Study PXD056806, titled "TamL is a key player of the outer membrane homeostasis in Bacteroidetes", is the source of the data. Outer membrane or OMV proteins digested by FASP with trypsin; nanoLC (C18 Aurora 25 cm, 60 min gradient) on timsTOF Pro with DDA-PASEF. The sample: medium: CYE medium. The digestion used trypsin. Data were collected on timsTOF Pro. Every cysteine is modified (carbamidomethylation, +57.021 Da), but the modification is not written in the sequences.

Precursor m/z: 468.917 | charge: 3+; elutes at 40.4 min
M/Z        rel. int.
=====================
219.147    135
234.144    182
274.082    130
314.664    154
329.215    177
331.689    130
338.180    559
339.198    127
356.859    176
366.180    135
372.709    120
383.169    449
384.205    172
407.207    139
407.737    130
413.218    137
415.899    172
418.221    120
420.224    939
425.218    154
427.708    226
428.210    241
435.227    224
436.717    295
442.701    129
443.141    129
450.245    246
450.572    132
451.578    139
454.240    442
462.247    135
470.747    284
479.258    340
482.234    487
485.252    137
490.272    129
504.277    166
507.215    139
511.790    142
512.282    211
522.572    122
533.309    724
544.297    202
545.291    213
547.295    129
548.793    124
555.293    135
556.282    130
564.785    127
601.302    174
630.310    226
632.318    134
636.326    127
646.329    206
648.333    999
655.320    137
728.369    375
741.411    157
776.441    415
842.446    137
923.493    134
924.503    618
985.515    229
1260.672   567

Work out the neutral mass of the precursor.
M = (m/z − 1.00728) × 3 = 1403.729 Da.

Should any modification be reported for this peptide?
No, nothing to report.

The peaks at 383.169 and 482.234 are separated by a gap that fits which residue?
Observed difference: 99.065. Matching residue: valine (V). Residue mass: 99.068.

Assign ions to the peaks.
m/z 234.14: y2
m/z 338.18: internal THV
m/z 383.17: b4
m/z 384.21: internal HVF
m/z 420.22: y3
m/z 427.71: b8-H2O++
m/z 428.21: b8-NH3++
m/z 436.72: b8++
m/z 454.24: a5
m/z 462.25: y7++
m/z 482.23: b5
m/z 485.25: internal THVF
m/z 511.79: y8++
m/z 533.31: y4
m/z 648.33: y5
m/z 776.44: y6
m/z 923.49: y7
m/z 985.52: b9
m/z 1260.67: y10

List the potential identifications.
GSTHVFKDIWSK
P(correct): 99%
Competing matches: n/a

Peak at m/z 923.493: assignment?
m/z 923.493, ion y7, the last 7 residues (FKDIWSK), charge 1+.

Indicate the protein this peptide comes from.
L-glutamate gamma-semialdehyde dehydrogenase (SAMN05444388_101152, A0A1M5FX64), residues 265 to 276.

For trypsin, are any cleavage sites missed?
The missed-cleavage count is 1, with no cut after K7.